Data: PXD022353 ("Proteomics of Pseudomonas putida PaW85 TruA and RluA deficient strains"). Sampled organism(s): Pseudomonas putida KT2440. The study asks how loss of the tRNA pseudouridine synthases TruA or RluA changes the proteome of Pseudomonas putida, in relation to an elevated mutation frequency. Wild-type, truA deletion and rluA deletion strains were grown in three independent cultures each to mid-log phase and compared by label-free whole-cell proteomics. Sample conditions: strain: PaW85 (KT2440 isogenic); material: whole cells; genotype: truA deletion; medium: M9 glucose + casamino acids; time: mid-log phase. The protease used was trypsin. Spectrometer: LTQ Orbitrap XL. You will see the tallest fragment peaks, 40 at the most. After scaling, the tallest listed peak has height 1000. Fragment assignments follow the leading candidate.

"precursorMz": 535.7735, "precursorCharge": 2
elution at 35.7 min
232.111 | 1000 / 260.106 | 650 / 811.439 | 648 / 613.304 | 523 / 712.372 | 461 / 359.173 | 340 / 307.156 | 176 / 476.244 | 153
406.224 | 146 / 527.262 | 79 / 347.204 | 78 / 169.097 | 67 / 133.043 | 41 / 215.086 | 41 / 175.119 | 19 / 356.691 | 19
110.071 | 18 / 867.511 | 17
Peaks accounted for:
  110.071 imm H
  133.043 a1
  175.119 y1
  232.111 a2
  260.106 b2
  307.156 y5++
  347.204 y3
  356.691 y6++
  359.173 b3
  406.224 y7++
  476.244 y4
  527.262 prec-NH3++
  613.304 y5
  712.372 y6
  811.439 y7
Likeliest peptide: C(cam)VVVHEATR
P(correct): 99%
Elemental formula: C44H75N15O14S | Calculated monoisotopic mass: 1069.5339 Da | Precursor error: -1.3 ppm | Explained intensity: 97% | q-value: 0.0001 | Neutral mass: 1069.532 Da